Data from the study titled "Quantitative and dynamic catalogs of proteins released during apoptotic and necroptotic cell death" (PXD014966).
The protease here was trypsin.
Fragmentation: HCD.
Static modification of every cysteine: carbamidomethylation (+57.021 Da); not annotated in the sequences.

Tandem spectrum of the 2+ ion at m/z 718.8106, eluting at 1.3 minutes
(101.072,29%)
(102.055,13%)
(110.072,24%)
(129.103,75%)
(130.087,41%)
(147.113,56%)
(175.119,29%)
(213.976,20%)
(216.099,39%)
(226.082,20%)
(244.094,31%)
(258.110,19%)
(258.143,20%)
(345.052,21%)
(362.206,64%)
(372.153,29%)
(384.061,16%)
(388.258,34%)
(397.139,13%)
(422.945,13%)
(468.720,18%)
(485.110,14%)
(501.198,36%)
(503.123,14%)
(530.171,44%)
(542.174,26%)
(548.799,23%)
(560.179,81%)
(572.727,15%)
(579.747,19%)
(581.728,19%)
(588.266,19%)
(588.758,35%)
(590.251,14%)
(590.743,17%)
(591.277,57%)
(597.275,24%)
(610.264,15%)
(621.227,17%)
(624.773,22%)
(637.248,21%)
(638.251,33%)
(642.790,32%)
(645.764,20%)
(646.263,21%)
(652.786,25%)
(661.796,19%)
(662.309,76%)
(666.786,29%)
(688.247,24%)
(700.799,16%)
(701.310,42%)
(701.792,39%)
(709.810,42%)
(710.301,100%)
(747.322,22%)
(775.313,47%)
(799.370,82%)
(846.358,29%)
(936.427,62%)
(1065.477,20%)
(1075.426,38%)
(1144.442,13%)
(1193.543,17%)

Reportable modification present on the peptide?
The answer is no.

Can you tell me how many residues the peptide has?
The peptide is 13 residues long.

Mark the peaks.
147.113 [y1 +K], 362.206 [y3 +SQ], 591.277 [y6 +GGD], 662.309 [y7 +A], 799.370 [y8 +H], 936.427 [y9 +H], 468.720 [y9^2], 1065.477 [y10 +E], 1193.543 [y11 +Q], 597.275 [y11^2], 661.796 [y12^2 +E], 244.094 [b2 +NE], 372.153 [b3 +Q], 501.198 [b4 +E], 638.251 [b5 +H], 775.313 [b6 +H], 846.358 [b7 +A], 1075.426 [b10 +GGD], 581.728 [b11^2 +S], 645.764 [b12^2 +Q], 129.103 [y1-H2O], 130.087 [y1-NH3], 258.143 [y2-NH3], 588.266 [y11-H2O^2], 588.758 [y11-NH3^2], 652.786 [y12-H2O^2], 226.082 [b2-H2O], 621.227 [b5-NH3], 1144.442 [b11-H2O], 572.727 [b11-H2O^2], 637.248 [b12-NH3^2], 216.099 [a2], 610.264 [a5], 747.322 [a6], 709.810 [precursor-H2O^2], 710.301 [precursor-NH3^2], 258.110 [internal EQ], 101.072 [imm Q], 102.055 [imm E], 110.072 [imm H], 646.263 [b12^2 13C]

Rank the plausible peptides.
1. NEQEHHAGGDSQK [high]

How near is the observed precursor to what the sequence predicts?
That is an error of -0.7 ppm, since the calculated m/z is 718.8111.